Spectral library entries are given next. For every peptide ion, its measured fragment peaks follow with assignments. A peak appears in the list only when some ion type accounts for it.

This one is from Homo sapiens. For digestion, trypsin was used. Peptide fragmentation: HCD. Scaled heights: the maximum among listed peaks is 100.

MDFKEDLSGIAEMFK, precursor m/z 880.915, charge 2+
1. (129.103 100) y1-H2O
2. (130.087 16) y1-NH3
3. (147.113 31) y1
4. (171.113 7) int(GI)
5. (201.087 8) int(AE)
6. (201.123 6) int(LS)
7. (247.075 43) b2
8. (258.146 9) int(KE)
9. (276.171 52) y2-H2O
10. (294.182 46) y2
11. (358.164 7) int(EDL)
12. (373.173 7) int(KED)
13. (391.198 6) int(DFK)
14. (394.143 18) b3
15. (425.222 39) y3
16. (520.240 19) int(DFKE)
17. (554.266 27) y4
18. (625.306 44) y5
19. (651.282 25) b5
20. (684.346 55) y12^2
21. (757.881 53) y13^2
22. (766.309 22) b6
23. (795.402 30) y7
24. (871.910 7) precursor-H2O^2
25. (966.433 6) b8
26. (995.528 44) y9
27. (1110.550 52) y10
28. (1136.541 6) b10
29. (1207.557 6) b11
30. (1221.582 18) y11-H2O
31. (1239.593 98) y11
32. (1336.603 10) b12
33. (1367.687 18) y12
Match probability: 99%

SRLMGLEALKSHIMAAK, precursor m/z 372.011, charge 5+
1. (84.081 21) imm K-NH3
2. (86.097 100) imm L/I
3. (102.055 6) imm E
4. (104.053 37) imm M
5. (129.102 32) y1-H2O
6. (130.086 6) y1-NH3
7. (147.113 12) y1
8. (218.150 7) y2
9. (227.114 24) b2-NH3
10. (244.141 29) b2
11. (289.187 5) y3
12. (329.229 9) a3
13. (357.224 26) b3
14. (420.227 8) y4
15. (443.254 6) y8^2
16. (535.313 8) y10^2
17. (590.827 8) y11-H2O^2
18. (599.832 10) y11^2
19. (757.403 6) y7
Match probability: 99%

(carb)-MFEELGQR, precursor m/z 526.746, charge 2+
1. (186.088 6) int(GQ)
2. (259.091 6) int(EE)
3. (303.178 6) y2
4. (322.121 15) b2
5. (343.170 4) y3-NH3
6. (360.198 44) y3
7. (406.159 12) int(FEE)
8. (451.163 8) b3
9. (456.255 4) y4-NH3
10. (473.282 38) y4
11. (584.312 6) y5-H2O
12. (602.325 60) y5
13. (713.356 11) y6-H2O
14. (731.364 80) y6
15. (861.406 5) y7-NH3
16. (878.434 100) y7
Match probability: 99%